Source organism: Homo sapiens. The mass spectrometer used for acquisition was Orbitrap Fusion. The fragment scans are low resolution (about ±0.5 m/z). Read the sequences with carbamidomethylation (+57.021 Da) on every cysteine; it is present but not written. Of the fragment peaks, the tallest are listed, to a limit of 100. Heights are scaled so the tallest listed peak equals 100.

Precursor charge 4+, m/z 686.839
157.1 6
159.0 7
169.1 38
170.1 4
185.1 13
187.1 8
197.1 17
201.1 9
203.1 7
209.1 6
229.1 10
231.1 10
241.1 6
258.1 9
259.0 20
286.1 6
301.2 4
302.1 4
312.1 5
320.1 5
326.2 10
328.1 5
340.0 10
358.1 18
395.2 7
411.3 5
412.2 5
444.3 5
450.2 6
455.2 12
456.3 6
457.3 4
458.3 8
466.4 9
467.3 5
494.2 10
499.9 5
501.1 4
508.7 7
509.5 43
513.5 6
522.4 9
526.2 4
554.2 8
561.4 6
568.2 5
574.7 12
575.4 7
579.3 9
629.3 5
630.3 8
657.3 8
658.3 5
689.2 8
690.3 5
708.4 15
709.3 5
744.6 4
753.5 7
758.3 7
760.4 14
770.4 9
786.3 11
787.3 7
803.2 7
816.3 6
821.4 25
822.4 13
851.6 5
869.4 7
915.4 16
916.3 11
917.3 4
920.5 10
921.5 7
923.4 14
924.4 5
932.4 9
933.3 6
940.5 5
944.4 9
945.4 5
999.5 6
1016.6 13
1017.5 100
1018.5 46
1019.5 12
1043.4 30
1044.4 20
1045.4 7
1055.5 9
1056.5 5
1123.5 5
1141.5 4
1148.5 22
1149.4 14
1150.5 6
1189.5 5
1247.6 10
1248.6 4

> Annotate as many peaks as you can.
- 159.0: imm W
- 185.1: y1
- 258.1: a2
- 286.1: b2
- 450.2: y3
- 494.2: b4
- 509.5: y8^2
- 522.4: b8^2
- 579.3: y4
- 629.3: a5
- 657.3: b5
- 689.2: y11^2
- 708.4: y5
- 709.3: y5 isotope
- 753.5: y12^2
- 786.3: b6
- 787.3: b6 isotope
- 821.4: y6
- 822.4: y6 isotope
- 915.4: b7
- 916.3: b7 isotope
- 920.5: y7
- 921.5: y7 isotope
- 1017.5: y8
- 1018.5: y8 isotope
- 1043.4: b8
- 1044.4: b8 isotope
- 1148.5: y9 or b19^2
- 1247.6: y10
- 1248.6: y10 isotope

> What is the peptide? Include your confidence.
1) VWAHYEEQPVEEVMPVLEEK[+8.0142]ER[+10.0083]	99%

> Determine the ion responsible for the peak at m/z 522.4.
m/z 522.4 is labelled b8^2, which refers to the first 8 residues (VWAHYEEQ), charge 2+.

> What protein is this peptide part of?
Staphylococcal nuclease domain-containing protein 1 (SND1, Q7KZF4), residues 657 to 678.

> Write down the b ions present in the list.
b2, b4, b5, b6, b7 and b8.